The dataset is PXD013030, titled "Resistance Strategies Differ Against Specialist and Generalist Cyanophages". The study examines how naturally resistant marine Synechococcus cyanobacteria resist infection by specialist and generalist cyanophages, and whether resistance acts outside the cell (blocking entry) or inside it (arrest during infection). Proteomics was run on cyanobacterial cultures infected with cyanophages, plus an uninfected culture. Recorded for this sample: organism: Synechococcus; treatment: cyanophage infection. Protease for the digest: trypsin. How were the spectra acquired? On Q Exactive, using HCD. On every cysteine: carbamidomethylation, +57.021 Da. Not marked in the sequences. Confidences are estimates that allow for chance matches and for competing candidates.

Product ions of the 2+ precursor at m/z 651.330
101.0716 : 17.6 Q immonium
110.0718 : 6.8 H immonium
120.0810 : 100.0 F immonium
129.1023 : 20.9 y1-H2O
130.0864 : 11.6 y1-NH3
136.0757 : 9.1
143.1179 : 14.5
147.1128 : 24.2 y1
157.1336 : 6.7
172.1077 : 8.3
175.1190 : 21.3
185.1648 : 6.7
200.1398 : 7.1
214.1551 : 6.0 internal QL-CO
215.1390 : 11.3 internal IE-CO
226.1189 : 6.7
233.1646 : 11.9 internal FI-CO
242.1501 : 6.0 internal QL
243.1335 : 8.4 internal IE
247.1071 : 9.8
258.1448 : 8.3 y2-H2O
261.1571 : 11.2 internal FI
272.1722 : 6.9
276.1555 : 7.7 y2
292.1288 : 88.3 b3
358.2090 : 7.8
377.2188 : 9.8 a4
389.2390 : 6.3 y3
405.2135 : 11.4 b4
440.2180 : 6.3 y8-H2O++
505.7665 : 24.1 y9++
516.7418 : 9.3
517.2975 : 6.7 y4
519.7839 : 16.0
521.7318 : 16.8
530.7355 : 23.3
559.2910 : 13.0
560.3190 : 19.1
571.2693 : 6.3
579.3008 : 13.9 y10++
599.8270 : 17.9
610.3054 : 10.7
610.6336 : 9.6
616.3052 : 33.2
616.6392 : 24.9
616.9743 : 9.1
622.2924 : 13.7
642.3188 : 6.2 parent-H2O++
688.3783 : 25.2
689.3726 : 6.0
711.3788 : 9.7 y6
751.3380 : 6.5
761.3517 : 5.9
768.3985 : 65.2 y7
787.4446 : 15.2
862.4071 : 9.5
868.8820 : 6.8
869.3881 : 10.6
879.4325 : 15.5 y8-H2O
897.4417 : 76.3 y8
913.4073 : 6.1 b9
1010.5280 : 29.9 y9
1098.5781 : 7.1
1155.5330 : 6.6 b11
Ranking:
* SGFIEGGHQLEK	0.99
Molecular formula: C57H88N16O19
Theoretical neutral mass: 1300.6412 Da
Share of listed intensity explained: 60%
Bonds covered: 9 of 11
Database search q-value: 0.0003